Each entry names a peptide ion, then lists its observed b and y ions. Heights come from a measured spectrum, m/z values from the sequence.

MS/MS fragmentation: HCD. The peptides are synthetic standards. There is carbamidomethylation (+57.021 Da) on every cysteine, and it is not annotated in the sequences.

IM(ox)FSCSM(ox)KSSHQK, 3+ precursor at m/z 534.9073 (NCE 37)
147.113 100 y1
261.127 93 b2
275.171 70 y2
412.230 42 y3
499.262 35 y4
554.747 48 y9 2+
586.294 94 y5
671.798 98 y11 2+
714.389 61 y6
745.315 45 y12 2+
948.457 34 y8

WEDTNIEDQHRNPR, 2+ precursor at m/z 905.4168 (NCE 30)
175.119 4 y1
272.172 14 y2
316.129 2 b2
386.215 9 y3
431.156 3 b3
461.734 9 y7 2+
582.797 3 y9 2+
639.819 3 y10 2+
646.247 4 b5
679.375 2 y5
690.342 100 y11 2+
747.856 34 y12 2+
759.331 7 b6
769.835 2 b12 2+
807.433 39 y6
812.377 4 y13 2+
818.361 3 b13 2+
888.373 27 b7
922.460 7 y7
1003.400 13 b8
1051.503 3 y8
1424.619 4 b11
1538.662 7 b12

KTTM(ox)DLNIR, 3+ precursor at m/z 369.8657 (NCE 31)
175.119 48 y1
230.150 6 b2
239.620 5 b4 2+
288.203 30 y2
297.134 6 b5 2+
331.198 16 b3
402.246 100 y3
478.233 3 b4
515.330 13 y4
593.260 46 b5
630.357 14 y5

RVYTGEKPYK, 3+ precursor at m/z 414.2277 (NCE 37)
147.113 58 y1
204.118 6 y3 2+
256.177 90 b2
310.176 56 y2
407.229 100 y3
419.240 70 b3
466.253 9 b8 2+
520.288 8 b4
535.324 13 y4
577.309 28 b5
706.352 51 b6
721.388 12 y6
834.447 25 b7

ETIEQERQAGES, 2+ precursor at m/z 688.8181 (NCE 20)
231.098 12 b2
235.092 14 y2
292.114 28 y3
344.182 7 b3
363.151 16 y4
443.717 1 b7 2+
452.710 2 y8 2+
473.224 12 b4
491.210 9 y5
507.746 4 b8 2+
517.231 7 y9 2+
543.265 18 b9 2+
571.775 15 b10 2+
573.773 21 y10 2+
601.283 8 b5
624.297 3 y11 2+
636.297 100 b11 2+
647.311 25 y6
730.325 8 b6
776.353 24 y7
886.427 11 b7
904.412 29 y8
1014.485 17 b8
1033.454 35 y9
1085.522 38 b9
1142.544 15 b10
1146.539 11 y10
1271.586 1 b11

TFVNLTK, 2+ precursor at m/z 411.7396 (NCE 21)
147.113 2 y1
248.160 4 y2
249.123 30 b2
287.682 1 y5 2+
348.192 2 b3
361.216 6 y6 2+
462.235 1 b4
475.287 13 y4
574.356 100 y5
676.366 1 b6
721.424 14 y6

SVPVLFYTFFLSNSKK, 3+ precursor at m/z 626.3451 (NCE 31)
147.113 23 y1
187.108 54 b2
275.208 8 y2
338.703 13 y6 2+
362.240 12 y3
412.237 20 y7 2+
476.283 19 y4
485.771 13 y8 2+
536.295 10 y9 2+
563.315 100 y5
617.827 27 y10 2+
676.399 90 y6
691.361 35 y11 2+
747.903 77 y12 2+
797.437 23 y13 2+
806.445 7 b7
823.467 87 y7
845.964 67 y14 2+
970.536 50 y8
1071.583 55 y9
1234.647 54 y10
1381.715 34 y11
1494.799 19 y12

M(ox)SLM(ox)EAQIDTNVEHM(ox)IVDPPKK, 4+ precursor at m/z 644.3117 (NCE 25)
235.160 8 y4 2+
469.313 68 y4
495.194 10 b4
546.943 5 y14 3+
584.340 4 y5
584.638 9 y15 3+
624.237 29 b5
627.324 8 y16 3+
654.853 3 y11 2+
695.274 21 b6
711.874 16 y12 2+
762.398 32 y13 2+
819.911 100 y14 2+
823.332 49 b7
876.453 62 y15 2+
936.417 3 b8
940.483 22 y16 2+
946.415 3 b16 2+
1053.463 3 b18 2+

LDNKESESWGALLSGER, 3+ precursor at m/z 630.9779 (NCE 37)
175.119 31 y1
181.095 1 y3 2+
229.118 12 b2
281.153 1 y5 2+
304.162 2 y2
343.161 5 b3
361.183 25 y3
408.690 1 b7 2+
448.215 100 y4
471.256 5 b4
561.299 99 y5
573.757 2 b10 2+
600.299 8 b5
609.275 1 b11 2+
674.383 52 y6
687.331 4 b6
745.420 26 y7
802.442 76 y8
816.373 4 b7
903.405 8 b8
988.521 6 y9
1075.553 3 y10
1146.506 2 b10
1217.543 4 b11
1291.628 2 y12

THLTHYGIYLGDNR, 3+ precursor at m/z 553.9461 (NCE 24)
239.114 47 b2
287.651 6 y5 2+
289.162 46 y2
295.656 10 b5 2+
352.198 13 b3
369.182 16 y6 2+
377.188 15 b6 2+
404.189 6 y3
405.698 45 b7 2+
453.246 6 b4
461.210 100 y4
462.240 74 b8 2+
535.767 16 y9 2+
543.772 72 b9 2+
574.294 82 y5
590.305 19 b5
600.314 25 b10 2+
628.825 9 b11 2+
654.820 10 y11 2+
686.338 23 b12 2+
711.362 65 y12 2+
737.358 76 y6
810.389 13 b7
850.442 8 y7
907.463 26 y8
923.473 27 b8
1070.526 13 y9
1086.537 10 b9

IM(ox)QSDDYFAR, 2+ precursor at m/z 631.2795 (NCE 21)
175.119 4 y1
246.156 6 y2
261.127 57 b2
389.185 14 b3
393.224 7 y3
476.217 5 b4
501.220 4 y8 2+
556.288 8 y4
574.737 56 y9 2+
591.244 4 b5
671.315 7 y5
706.271 5 b6
786.342 11 y6
869.335 2 b7
873.374 30 y7
1001.432 100 y8
1016.403 2 b8
1087.440 2 b9
1148.468 4 y9

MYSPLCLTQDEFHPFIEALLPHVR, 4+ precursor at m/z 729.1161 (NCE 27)
175.119 4 y1
254.653 27 y4 2+
274.187 2 y2
295.111 38 b2
311.195 6 y5 2+
367.737 2 y6 2+
382.143 23 b3
403.256 3 y7 2+
411.246 4 y3
508.299 100 y4
525.965 3 y13 3+
592.280 4 b5
621.383 13 y5
646.380 15 y11 2+
650.007 3 y16 3+
683.690 5 y17 3+
721.385 10 y18 3+
734.467 6 y6
752.311 3 b6
774.728 17 y19 3+
805.504 7 y7
812.423 7 y20 3+
844.774 70 y21 3+
852.965 5 y14 2+
865.395 6 b7
873.784 59 y22 3+
910.478 12 y15 2+
934.547 7 y8
974.507 11 y16 2+
1025.031 25 y17 2+
1054.976 4 b17 2+
1081.573 13 y18 2+
1090.495 7 b18 2+
1147.037 4 b19 2+
1161.589 14 y19 2+
1218.131 4 y20 2+
1291.752 8 y11

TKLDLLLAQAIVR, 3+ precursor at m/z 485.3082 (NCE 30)
175.119 23 y1
194.139 2 y3 2+
229.634 1 b4 2+
229.658 1 y4 2+
230.150 9 b2
274.187 23 y2
286.176 1 b5 2+
293.687 5 y5 2+
329.206 4 y6 2+
342.718 4 b6 2+
343.234 5 b3
385.748 3 y7 2+
387.271 43 y3
399.260 6 b7 2+
434.779 2 b8 2+
442.290 1 y8 2+
458.309 100 y4
498.808 1 b9 2+
534.327 1 b10 2+
556.345 1 y10 2+
571.345 43 b5
586.367 92 y5
657.404 88 y6
684.429 81 b6
770.488 24 y7
797.513 27 b7
868.550 8 b8
996.609 2 b9
1067.646 1 b10

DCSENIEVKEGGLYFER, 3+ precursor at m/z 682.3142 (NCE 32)
175.119 21 y1
226.119 2 y3 2+
276.065 46 b2
304.162 6 y2
307.650 3 y4 2+
363.097 8 b3
451.230 20 y3
492.139 3 b4
549.783 42 y9 2+
599.317 22 y10 2+
606.182 5 b5
614.293 36 y4
663.838 23 y11 2+
719.266 6 b6
720.380 20 y12 2+
727.377 7 y5
777.402 32 y13 2+
784.399 20 y6
841.420 88 y7
841.923 22 y14 2+
848.309 3 b7
885.439 83 y15 2+
970.463 100 y8
1098.558 63 y9
1197.626 35 y10
1326.669 31 y11
1553.796 1 y13